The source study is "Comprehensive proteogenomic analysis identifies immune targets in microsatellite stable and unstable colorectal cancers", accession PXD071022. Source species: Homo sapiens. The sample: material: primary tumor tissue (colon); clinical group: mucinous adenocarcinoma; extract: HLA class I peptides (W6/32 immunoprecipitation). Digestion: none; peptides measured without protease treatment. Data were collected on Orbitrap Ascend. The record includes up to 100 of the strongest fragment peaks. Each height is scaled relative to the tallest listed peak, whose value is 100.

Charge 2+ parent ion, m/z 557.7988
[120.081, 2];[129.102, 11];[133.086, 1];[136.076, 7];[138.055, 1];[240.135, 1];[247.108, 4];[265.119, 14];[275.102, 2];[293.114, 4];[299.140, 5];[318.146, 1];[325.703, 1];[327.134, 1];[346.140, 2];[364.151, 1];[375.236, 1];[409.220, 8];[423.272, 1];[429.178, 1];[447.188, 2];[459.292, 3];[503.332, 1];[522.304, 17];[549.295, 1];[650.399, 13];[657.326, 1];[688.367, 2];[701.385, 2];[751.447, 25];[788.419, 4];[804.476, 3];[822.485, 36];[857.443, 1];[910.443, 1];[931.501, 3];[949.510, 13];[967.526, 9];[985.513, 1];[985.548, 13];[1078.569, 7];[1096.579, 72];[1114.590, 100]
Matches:
* EYATKISRF, probability 99%
Chemical formula: C51H79N13O15
Error: +1.1 ppm
Explained intensity: 67%
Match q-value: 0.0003
Neutral mass: 1113.583 Da
Residues the ladder does not order: S7-R8
Fragment annotation: 120.081 imm. F, 136.076 imm. Y, 265.119 a2, 275.102 b2-H2O, 293.114 b2, 325.703 y5++, 346.140 b3-H2O, 364.151 b3, 409.220 y3, 447.188 b4-H2O, 522.304 y4, 650.399 y5, 688.367 b6-H2O, 751.447 y6, 804.476 y7-H2O, 822.485 y7, 931.501 b8-H2O, 949.510 b8, 985.548 y8, 1114.590 precursor